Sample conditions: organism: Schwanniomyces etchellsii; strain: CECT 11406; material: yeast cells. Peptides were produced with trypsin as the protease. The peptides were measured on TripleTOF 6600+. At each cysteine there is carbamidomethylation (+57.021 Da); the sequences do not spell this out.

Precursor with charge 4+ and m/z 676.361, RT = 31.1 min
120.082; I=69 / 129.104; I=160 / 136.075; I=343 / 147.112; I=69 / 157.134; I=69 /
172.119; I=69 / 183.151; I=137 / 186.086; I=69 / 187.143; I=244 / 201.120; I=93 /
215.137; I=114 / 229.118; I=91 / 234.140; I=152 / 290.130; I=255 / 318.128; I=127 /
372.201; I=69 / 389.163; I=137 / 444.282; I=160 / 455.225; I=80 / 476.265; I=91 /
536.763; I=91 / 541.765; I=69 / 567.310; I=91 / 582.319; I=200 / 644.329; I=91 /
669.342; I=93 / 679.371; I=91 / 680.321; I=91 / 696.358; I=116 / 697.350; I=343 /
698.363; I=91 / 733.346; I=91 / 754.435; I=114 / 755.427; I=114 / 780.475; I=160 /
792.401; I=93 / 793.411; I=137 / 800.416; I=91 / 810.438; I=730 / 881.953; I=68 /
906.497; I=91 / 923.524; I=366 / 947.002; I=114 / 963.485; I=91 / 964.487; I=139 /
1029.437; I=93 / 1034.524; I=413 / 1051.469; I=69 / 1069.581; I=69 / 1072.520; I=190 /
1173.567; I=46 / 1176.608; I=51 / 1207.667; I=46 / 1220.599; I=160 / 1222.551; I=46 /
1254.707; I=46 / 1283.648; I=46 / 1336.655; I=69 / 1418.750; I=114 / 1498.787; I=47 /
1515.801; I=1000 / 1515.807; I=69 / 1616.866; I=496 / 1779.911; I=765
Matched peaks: 147.112 (y1), 234.140 (y2), 444.282 (y4), 1176.608 (y10), 1418.750 (y12), 1515.801 (y13), 1616.866 (y14), 1779.911 (y15), 947.002 (y16^2), 229.118 (b2), 697.350 (b6), 810.438 (b7), 923.524 (b8), 129.104 (y1-H2O), 644.329 (y11-H2O^2), 1498.787 (y13-NH3), 800.416 (y14-NH3^2), 881.953 (y15-NH3^2), 680.321 (b6-NH3), 793.411 (b7-NH3), 906.497 (b8-NH3), 201.120 (a2), 567.310 (PENLL internal), 120.082 (Imm-F), 136.075 (Imm-Y)
Putative peptide: DIKPENLLYTPIEFRPSMNPISK - 99%
Mods: none | Chemical formula: C123H196N30O36S | Matched intensity: 57% | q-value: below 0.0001 | Measured neutral mass: 2701.415 Da
Probably co-isolated: MWALSCLVEDK, charge 2, m/z 676.32; its peaks: 318.128 (b2), 389.163 (b3), 963.485 (y8), 1034.524 (y9), 1220.599 (y10)